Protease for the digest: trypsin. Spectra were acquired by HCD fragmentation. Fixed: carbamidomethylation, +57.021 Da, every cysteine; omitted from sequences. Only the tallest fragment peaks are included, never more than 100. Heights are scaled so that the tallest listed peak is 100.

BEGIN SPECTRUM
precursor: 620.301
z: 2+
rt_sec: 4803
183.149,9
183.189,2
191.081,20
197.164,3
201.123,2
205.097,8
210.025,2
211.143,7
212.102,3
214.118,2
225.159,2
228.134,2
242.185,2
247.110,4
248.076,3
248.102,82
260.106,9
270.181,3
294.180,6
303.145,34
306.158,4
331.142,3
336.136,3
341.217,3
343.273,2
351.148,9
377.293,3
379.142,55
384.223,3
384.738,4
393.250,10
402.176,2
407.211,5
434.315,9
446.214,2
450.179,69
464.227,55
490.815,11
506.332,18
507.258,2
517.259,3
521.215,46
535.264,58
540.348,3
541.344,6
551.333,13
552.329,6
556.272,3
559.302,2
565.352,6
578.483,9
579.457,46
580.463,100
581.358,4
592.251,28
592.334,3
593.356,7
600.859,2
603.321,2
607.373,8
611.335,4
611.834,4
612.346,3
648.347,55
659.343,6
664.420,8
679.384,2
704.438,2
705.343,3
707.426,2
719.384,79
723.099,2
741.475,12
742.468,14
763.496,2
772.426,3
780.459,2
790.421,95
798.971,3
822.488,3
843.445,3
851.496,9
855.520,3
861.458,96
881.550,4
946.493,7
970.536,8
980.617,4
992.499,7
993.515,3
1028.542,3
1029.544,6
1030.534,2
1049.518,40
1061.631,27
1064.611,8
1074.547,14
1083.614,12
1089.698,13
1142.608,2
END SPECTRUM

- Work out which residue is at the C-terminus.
  Arginine, R.

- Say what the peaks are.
  306.158	y2+
464.227	y4+
535.264	y5+
648.347	y6+
719.384	y7+
790.421	y8+
861.458	y9+
992.499	y10+
1049.518	y11+
191.081	b1+
248.102	b2+
379.142	b3+
450.179	b4+
521.215	b5+
592.251	b6+
705.343	b7+
446.214	y4-H2O+
843.445	y9-H2O+
351.148	a3+
214.118	internal AAA
260.106	internal GMA
331.142	internal GMAA

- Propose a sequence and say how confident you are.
  (carb)-FGMAAALAGTMR
Certainty: very high

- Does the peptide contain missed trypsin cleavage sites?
  None present.